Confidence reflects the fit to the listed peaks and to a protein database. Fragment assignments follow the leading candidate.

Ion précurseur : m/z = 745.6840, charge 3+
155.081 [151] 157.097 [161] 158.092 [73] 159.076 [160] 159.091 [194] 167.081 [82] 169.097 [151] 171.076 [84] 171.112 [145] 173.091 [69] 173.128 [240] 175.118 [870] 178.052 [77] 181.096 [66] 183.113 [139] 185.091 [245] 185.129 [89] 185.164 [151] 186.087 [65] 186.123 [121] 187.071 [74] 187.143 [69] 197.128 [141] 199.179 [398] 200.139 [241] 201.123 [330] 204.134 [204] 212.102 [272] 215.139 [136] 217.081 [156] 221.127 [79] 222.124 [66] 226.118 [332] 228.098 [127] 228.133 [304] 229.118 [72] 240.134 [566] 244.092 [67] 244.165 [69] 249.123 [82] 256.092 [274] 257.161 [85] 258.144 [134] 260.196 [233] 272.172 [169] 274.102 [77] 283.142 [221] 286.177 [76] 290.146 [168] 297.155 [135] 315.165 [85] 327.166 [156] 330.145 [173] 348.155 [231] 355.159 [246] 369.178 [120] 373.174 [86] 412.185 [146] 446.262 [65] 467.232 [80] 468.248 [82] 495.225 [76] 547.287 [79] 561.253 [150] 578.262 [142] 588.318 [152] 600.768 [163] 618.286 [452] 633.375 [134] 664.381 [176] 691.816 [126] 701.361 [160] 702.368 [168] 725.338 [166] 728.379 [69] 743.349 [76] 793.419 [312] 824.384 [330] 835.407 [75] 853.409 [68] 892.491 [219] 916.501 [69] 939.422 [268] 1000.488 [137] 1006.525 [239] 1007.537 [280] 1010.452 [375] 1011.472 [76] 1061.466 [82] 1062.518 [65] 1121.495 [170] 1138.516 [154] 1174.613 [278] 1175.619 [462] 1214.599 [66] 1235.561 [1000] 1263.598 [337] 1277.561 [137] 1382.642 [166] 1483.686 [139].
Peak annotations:
- y1, 175.118
- y2, 290.146
- y4, 547.287
- y6, 824.384
- y7, 939.422
- y8, 1010.452
- y9, 1138.516
- y10, 1235.561
- y10++, 618.286
- y11, 1382.642
- y11++, 691.816
- y12, 1483.686
- b2, 258.144
- b7, 853.409
- b8, 1000.488
- y1-NH3, 158.092
- y9-NH3, 1121.495
- y9-NH3++, 561.253
- b2-H2O, 240.134
- b3-H2O++, 169.097
- b7-H2O, 835.407
- internal PQA, 297.155
- internal PSY-H2O, 330.145
- internal PSY, 348.155
- internal KED-H2O, 355.159
- internal KED, 373.174
- internal YFT, 412.185
- internal PSYF, 495.225
What it could be:
1. KEPSYFTFPQADNYKEDR: 0.99
Modified residues: none
Molecular formula: C101H143N25O33
Monoisotopic mass: 2234.0280 Da
Mass error: +1.0 ppm
Share of listed intensity explained: 38%
Backbone bonds with an ion: 11 of 17
Protein match: Acetyl-coa carboxylase (ACC1, B7G7S4)
Taxon: Phaeodactylum tricornutum
Measured neutral mass: 2234.030 Da
Residues whose order the peaks leave open: K1-E2, P3-F6, N13-Y14, K15-E16
Another precursor seems to contribute: LSNPANVEYQVVR (2+), giving b2 201.123, b3 315.165, y5 664.381, y6 793.419, y7 892.491, y8 1006.525

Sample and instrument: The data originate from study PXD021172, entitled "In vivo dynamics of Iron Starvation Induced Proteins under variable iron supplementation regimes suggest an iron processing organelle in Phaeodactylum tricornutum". Origin (species): Phaeodactylum tricornutum. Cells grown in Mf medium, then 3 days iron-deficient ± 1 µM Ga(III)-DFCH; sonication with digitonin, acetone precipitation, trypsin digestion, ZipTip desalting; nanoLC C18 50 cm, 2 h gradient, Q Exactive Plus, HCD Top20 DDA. The sample: material: cells. Enzyme: trypsin. What were the spectra measured on? Q Exactive Plus.